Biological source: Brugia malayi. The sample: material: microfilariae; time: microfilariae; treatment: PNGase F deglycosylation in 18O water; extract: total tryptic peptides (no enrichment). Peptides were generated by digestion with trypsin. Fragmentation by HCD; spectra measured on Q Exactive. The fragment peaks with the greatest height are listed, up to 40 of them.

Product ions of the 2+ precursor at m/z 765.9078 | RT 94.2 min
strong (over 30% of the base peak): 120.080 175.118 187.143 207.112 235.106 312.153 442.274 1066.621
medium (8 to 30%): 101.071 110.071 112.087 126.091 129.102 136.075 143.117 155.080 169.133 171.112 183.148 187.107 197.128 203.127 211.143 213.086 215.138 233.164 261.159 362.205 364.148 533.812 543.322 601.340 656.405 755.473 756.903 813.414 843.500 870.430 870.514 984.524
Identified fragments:
112.087	immonium R-NH3
120.080	immonium F
143.117	int IG-CO
169.133	int PV-CO
171.112	int IG
175.118	y1
183.148	int PI-CO
187.143	int LT-CO
197.128	int PV
207.112	a2
211.143	int PI
215.138	int LT
235.106	b2
312.153	int PVD
364.148	b3
442.274	y4
533.812	y10^2
543.322	y5
656.405	y6
755.473	y7
756.903	p-H2O^2
1066.621	y10
ID: SFETPVDVLTPIGR
Probability correct: 90%
Elemental formula: C69H111N17O22; Calculated mass: 1529.8090 Da; Mass error: -5.2 ppm; Bonds covered: 8 of 13; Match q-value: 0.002; Protein match: Uncharacterized protein (Bm9044, A0A4E9FG25); Location: 65-78; Taxon: Brugia malayi; Neutral mass: 1529.801 Da; Cleavage: one end was not made by the enzyme; Stretches of unproven order: S1-F2, P5-D7, P11-G13